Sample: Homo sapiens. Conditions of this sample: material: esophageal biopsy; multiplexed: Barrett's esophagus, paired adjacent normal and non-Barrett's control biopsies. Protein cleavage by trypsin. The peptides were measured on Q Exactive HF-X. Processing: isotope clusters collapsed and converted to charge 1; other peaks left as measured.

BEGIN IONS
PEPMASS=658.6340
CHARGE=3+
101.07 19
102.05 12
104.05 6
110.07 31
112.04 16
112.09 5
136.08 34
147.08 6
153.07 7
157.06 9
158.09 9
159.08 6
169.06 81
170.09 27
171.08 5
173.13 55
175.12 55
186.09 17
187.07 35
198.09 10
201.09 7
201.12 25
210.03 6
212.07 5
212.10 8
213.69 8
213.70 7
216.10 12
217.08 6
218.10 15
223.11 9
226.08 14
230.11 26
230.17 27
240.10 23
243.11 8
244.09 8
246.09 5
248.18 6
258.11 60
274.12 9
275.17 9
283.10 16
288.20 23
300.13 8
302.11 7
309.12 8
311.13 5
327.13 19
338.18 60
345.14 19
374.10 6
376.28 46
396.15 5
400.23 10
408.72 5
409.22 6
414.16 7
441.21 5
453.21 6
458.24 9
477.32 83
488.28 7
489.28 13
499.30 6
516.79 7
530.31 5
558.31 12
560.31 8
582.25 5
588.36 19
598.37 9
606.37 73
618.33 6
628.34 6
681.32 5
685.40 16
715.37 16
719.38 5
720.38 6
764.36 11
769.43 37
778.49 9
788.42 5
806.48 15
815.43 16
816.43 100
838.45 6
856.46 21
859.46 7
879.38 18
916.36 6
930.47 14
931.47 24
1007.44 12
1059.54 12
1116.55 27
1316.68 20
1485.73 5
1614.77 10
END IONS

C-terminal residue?
Residue: lysine (K).

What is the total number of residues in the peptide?
Residues: 16.

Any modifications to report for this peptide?
Modified: yes (acetylation on the N-terminus and a TMT 6/10/11-plex tag on K16).

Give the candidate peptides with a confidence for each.
  [Acetyl]-SGASSSEQNNNSYETK[TMT6plex] (very strong)

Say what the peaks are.
101.07: immonium Q | 102.05: a1 | 136.08: immonium Y | 159.08: a2 | 169.06: b2-H2O | 187.07: b2 | 198.09: int GAS-H2O | 216.10: int GAS | 230.11: a3 | 230.17: intact tag | 240.10: b3-H2O | 258.11: b3 | 327.13: b4-H2O | 345.14: b4 | 376.28: y1 | 414.16: b5-H2O | 477.32: y2 | 588.36: y3-H2O | 606.37: y3 | 769.43: y4 | 838.45: y5-H2O | 856.46: y5

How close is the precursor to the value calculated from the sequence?
theoretical_mz=658.6344; error=-0.6 ppm.

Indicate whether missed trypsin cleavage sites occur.
Missed cleavages: none.

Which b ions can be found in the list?
b2, b3 and b4.